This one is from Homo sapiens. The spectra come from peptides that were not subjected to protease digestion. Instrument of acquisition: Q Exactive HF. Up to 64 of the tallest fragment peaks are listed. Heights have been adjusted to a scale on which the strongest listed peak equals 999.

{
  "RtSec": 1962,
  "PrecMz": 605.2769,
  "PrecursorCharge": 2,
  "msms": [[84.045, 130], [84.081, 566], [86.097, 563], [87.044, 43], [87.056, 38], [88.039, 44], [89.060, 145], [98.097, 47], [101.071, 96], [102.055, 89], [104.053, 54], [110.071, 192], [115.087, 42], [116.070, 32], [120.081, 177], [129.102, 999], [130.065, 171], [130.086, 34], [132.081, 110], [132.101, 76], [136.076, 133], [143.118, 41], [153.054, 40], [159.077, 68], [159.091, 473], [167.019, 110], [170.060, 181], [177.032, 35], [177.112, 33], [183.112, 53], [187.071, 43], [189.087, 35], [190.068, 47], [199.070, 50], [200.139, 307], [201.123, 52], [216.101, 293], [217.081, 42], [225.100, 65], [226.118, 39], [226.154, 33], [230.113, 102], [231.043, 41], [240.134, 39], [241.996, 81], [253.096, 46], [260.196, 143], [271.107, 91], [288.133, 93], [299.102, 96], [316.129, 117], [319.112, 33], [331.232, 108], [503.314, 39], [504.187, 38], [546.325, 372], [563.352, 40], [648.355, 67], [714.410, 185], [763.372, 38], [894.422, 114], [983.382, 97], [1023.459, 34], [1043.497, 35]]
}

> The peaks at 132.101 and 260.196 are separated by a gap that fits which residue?
Subtraction gives 128.095, which matches the residue mass of lysine (K) (128.095).

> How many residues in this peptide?
Residues: 10.

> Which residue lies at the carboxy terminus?
L/I = leucine or isoleucine.

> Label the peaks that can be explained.
132.101	y1
260.196	y2
331.232	y3
648.355	y6
763.372	y7
894.422	y8
1023.459	y9
316.129	b2
288.133	a2
84.045	imm E-H2O
84.081	imm K-NH3
86.097	imm L/I
88.039	imm D
102.055	imm E
104.053	imm M
159.091	imm W

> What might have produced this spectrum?
WEMDTSEAKL, very high, 99%